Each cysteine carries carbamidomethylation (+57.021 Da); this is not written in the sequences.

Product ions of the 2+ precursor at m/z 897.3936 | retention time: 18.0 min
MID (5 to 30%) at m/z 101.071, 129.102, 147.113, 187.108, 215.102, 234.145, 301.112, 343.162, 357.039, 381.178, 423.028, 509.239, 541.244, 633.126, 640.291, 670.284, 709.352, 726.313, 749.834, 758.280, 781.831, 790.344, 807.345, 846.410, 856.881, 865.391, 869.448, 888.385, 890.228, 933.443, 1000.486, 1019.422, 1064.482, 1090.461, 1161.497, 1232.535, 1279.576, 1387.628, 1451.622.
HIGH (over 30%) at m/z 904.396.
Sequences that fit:
  DVQGDSQMSHSLQM(+15.99)SK (prob. 0.99)
Chemical formula: C70H116N22O29S2
Calculated monoisotopic mass: 1792.7720 Da
Explained intensity: 53%
Bonds covered: 11 of 15
From protein: Nebulin-related-anchoring protein (NRAP, Q86VF7)
Location: 838-853
Taxon: Homo sapiens
Measured neutral mass: 1792.773 Da
Residues the ladder does not order: D1-V2, G4-D5, S6-Q7, S11-L12
Fragment annotation: {"101.07": "immonium Q", "129.10": "y1-H2O", "147.11": "y1", "187.11": "a2", "215.10": "b2", "234.15": "y2", "301.11": "int QGD", "343.16": "b3", "381.18": "y3", "509.24": "y4", "640.29": "y11++", "709.35": "y6", "726.31": "y13++", "781.83": "y14-NH3++", "790.34": "y14++", "846.41": "y7", "865.39": "precursor-CH4SO++", "869.45": "y8-CH4SO", "888.39": "precursor-H2O++", "933.44": "y8", "1000.49": "y9-CH4SO", "1064.48": "y9", "1279.58": "y11", "1387.63": "y13-CH4SO", "1451.62": "y13"}

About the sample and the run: Biological source: Homo sapiens. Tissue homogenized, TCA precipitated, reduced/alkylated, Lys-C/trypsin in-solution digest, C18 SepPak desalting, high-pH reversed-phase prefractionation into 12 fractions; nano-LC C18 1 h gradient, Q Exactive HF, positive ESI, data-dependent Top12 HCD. Recorded for this sample: material: right atrium biopsy; clinical group: mitral valve regurgitation; fraction: 10. Proteolysis was carried out with trypsin. Fragmentation was done with HCD.